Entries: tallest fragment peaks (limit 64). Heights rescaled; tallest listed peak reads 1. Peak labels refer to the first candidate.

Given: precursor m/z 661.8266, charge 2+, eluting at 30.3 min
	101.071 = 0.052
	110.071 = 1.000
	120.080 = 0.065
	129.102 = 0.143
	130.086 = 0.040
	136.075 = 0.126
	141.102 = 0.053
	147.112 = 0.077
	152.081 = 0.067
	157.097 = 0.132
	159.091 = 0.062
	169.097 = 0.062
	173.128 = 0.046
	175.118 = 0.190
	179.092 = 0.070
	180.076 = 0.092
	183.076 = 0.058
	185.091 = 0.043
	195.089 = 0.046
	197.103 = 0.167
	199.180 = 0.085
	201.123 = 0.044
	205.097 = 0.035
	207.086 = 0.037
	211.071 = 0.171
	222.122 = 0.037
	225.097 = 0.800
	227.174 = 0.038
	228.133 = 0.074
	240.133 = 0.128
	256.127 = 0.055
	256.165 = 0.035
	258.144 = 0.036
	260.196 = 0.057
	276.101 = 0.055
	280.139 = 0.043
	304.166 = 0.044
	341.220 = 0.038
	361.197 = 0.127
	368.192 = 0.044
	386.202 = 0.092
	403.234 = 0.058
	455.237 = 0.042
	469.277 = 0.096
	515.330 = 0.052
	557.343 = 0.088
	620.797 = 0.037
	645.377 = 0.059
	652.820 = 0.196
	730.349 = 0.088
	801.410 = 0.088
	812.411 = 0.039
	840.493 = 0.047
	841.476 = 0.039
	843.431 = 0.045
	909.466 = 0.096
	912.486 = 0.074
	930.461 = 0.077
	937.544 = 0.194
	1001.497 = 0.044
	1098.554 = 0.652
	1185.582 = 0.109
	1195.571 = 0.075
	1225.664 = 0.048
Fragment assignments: 175.12 y1; 730.35 y6; 843.43 y7; 930.46 y8; 1001.50 y9; 1098.55 y10; 1185.58 y11; 225.10 b2; 207.09 b2-H2O; 197.10 a2; 652.82 prec-H2O++; 141.10 int. PA-CO; 157.10 int. SP-CO; 169.10 int. PA; 173.13 int. SL-CO; 185.09 int. SP; 201.12 int. SL; 256.13 int. SPA; 110.07 imm. H; 120.08 imm. F; 136.08 imm. Y
Interpretation: HSPASLSFASYR, 99%
Modifications: none | Formula: C59H87N17O18 | Source protein: Protein mono-ADP-ribosyltransferase PARP4 (PARP4, Q9UKK3) | Observed mass: 1321.639 Da | Residues whose order the peaks leave open: S7-Y11

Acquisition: The sample was taken from Homo sapiens. The sample: run type: fraction series; strain: MHCC97H; material: cells; health: hepatocellular carcinoma; method: Q Exactive, data-dependent LC-MS/MS. Dissociation method: HCD.